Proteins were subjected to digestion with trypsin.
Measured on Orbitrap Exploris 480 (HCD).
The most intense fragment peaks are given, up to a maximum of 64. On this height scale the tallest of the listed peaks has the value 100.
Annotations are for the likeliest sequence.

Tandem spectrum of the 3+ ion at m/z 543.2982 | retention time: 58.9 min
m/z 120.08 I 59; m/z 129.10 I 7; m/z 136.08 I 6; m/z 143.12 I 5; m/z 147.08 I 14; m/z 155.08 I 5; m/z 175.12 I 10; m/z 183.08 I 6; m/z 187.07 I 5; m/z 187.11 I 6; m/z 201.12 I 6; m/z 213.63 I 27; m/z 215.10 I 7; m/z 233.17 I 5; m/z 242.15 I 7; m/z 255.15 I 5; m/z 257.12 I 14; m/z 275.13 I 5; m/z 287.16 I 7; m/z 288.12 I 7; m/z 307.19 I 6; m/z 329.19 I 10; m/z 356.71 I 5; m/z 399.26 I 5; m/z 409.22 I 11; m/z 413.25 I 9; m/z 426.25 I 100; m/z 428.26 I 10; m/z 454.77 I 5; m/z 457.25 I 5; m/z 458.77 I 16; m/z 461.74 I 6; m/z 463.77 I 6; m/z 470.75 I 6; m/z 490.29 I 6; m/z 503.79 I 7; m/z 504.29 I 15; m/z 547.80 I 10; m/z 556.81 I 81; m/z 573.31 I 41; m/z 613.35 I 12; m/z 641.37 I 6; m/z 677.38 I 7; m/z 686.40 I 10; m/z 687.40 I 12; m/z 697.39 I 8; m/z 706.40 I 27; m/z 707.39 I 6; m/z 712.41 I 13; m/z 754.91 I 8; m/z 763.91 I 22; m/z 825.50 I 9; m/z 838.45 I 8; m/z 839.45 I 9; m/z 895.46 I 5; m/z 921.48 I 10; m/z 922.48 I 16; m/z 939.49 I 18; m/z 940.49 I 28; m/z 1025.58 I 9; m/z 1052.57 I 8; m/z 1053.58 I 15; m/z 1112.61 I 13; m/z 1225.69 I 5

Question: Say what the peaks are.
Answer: [(556.81, "b11++"), (147.08, "y2"), (257.12, "y3-H2O"), (1112.61, "b11"), (712.41, "b7"), (613.35, "b12++"), (547.80, "b11-H2O++"), (413.25, "b8++"), (677.38, "b13++"), (288.12, "TAD internal"), (641.37, "b6"), (463.77, "b9++"), (490.29, "b10-H2O++"), (454.77, "b9-H2O++"), (275.13, "y3"), (356.71, "b7++"), (1225.69, "b12"), (457.25, "b4")]

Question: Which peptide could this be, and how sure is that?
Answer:
1) RKGDLAALTADLQQAG, 0.99

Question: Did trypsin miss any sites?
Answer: missed=2; after R1 and K2.